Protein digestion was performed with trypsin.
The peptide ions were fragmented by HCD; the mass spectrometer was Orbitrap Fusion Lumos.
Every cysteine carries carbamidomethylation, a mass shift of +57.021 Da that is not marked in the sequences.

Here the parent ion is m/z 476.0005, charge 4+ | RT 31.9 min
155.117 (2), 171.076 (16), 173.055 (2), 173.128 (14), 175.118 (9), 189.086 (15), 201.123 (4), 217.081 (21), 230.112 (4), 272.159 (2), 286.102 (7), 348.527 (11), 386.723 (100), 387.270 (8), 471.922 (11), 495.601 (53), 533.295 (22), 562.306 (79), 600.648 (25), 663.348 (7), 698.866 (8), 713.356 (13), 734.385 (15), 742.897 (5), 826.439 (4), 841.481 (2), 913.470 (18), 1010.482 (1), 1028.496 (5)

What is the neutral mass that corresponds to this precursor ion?
(m/z − 1.00728) × 4 = 1899.973 Da.

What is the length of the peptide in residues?
It contains 18 residues.

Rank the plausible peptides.
- TDSIAAALDRDGRGDVIR (prob. 0.99)

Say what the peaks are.
m/z 386.72: y7^2
m/z 562.31: y16^3
m/z 495.60: y14^3
m/z 600.65: y17^3
m/z 533.30: y15^3
m/z 217.08: b2
m/z 734.39: y14-17^2
m/z 189.09: a2
m/z 173.13: internal SI-28
m/z 471.92: y13^3
m/z 348.53: y9^3
m/z 175.12: y1
m/z 387.27: y3
m/z 698.87: y13-17^2
m/z 663.35: y12-17^2
m/z 286.10: b3-18
m/z 742.90: y14^2
m/z 201.12: internal SI
m/z 173.06: internal DG
m/z 272.16: internal SIA

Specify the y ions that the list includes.
y1, y3, y7, y9, y13, y14, y15, y16 and y17.

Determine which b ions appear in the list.
b2.

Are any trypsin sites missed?
2 altogether: after R10 and R13.